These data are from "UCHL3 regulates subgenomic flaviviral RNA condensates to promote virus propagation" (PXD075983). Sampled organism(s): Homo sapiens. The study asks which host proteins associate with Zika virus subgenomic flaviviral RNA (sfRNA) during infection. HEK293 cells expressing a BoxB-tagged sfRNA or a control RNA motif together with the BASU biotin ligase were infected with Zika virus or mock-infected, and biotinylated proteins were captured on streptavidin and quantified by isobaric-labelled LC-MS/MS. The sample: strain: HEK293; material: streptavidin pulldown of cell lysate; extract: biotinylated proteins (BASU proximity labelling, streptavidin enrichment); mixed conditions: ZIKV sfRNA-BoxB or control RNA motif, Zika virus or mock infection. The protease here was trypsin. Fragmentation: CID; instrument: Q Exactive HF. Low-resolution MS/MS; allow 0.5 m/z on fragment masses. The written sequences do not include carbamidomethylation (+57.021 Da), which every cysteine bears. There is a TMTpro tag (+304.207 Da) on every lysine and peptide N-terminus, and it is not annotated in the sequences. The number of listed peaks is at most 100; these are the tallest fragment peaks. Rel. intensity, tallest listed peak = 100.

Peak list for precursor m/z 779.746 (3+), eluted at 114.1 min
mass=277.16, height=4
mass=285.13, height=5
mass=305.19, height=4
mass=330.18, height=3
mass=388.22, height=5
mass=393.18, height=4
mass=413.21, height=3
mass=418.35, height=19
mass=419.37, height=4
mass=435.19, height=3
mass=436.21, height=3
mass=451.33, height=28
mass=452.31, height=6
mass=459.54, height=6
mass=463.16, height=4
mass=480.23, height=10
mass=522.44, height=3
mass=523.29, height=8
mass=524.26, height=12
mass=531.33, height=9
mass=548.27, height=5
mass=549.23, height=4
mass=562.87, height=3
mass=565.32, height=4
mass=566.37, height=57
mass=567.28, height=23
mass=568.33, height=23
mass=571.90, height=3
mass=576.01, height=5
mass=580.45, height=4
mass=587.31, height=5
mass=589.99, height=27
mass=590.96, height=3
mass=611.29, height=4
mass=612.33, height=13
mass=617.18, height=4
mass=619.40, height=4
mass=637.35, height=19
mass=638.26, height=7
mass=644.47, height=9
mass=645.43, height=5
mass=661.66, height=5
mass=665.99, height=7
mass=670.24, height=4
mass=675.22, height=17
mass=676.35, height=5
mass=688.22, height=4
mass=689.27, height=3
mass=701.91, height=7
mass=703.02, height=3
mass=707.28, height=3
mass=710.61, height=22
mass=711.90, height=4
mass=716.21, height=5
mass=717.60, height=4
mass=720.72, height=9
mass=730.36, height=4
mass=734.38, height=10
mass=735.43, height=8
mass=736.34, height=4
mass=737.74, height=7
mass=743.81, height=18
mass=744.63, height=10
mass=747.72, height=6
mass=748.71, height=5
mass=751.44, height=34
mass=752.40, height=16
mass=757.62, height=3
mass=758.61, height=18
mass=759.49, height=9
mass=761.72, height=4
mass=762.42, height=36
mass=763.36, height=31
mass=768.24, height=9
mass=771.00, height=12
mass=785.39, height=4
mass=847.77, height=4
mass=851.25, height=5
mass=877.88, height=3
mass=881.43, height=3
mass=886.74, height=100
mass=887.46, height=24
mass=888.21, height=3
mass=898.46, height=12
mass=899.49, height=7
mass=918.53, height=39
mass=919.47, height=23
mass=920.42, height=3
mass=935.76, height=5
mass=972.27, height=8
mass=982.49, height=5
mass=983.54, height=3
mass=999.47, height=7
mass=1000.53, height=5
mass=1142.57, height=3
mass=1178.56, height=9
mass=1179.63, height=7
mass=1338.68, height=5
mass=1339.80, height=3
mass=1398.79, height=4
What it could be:
  ILLNCPYCTFNADK	99%
PTMs: only the fixed ones
Elemental formula: C92[13C]14H167N21[15N]4O29S2
Monoisotopic mass: 2336.2154 Da
Bonds covered: 12 of 13
Precursor neutral mass: 2336.216 Da
Residues the ladder does not order: P6-Y7
Ions assigned:
ion	m/z
b1	418.35
b1 M+1	419.37
y1	451.33
y1 M+1	452.31
b2	531.33
y2	566.37
y2 M+1	567.28
y7^2	580.45
b7^2	589.99
y3-18	619.40
y3	637.35
y3 M+1	638.26
b3	644.47
b3 M+1	645.43
y9^2	710.61
b9^2	720.72
y4-17	734.38
y4	751.44
y4 M+1	752.40
b4	758.61
b4 M+1	759.49
y5-17	881.43
b12^2	886.74
y5	898.46
y5 M+1	899.49
b5	918.53
b5 M+1	919.47
y6-17	982.49
y6-17 M+1	983.54
y6	999.47
y6 M+1	1000.53
b7	1178.56
b7 M+1	1179.63
b8	1338.68
b8 M+1	1339.80